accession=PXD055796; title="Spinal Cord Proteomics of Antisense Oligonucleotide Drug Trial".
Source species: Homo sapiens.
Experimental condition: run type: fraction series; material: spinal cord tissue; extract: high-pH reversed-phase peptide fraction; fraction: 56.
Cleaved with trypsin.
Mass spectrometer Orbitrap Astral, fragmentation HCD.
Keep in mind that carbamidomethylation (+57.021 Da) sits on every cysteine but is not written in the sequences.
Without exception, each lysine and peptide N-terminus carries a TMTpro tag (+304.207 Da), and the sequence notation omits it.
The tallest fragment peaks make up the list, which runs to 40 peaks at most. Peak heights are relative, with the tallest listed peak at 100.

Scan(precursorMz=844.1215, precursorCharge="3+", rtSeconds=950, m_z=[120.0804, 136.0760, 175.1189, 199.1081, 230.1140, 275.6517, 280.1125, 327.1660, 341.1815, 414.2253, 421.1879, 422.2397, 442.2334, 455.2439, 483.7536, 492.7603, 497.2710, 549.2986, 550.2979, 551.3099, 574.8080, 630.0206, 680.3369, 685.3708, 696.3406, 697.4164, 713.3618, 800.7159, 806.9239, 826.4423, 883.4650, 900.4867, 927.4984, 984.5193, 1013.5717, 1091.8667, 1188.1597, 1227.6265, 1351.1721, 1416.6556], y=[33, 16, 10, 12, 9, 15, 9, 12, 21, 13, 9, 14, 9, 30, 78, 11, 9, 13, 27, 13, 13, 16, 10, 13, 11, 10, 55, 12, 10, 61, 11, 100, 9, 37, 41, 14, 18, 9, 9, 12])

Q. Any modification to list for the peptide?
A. No.

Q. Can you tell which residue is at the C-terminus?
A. R, that is, arginine.

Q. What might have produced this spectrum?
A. NMYLTGLCFLLGPTQLTQR [99%]

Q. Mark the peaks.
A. 120.0804 is F immonium; 136.0760 is Y immonium; 175.1189 is y1; 199.1081 is int(PT); 230.1140 is int(TQ); 327.1660 is int(PTQ); 421.1879 is int(LCF); 422.2397 is y7²⁺; 442.2334 is y8-NH3²⁺; 550.2979 is b2; 685.3708 is a3; 696.3406 is b3-NH3; 713.3618 is b3; 826.4423 is b4; 883.4650 is y8-NH3; 900.4867 is y8; 927.4984 is b5; 984.5193 is b6; 1013.5717 is y9

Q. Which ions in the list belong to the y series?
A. y1, y7, y8 and y9.

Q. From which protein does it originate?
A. Integrin alpha-X (ITGAX, P20702), residues 119 to 137.

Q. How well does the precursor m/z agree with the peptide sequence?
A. The m/z calculates to 844.1209, so the error is +0.7 ppm.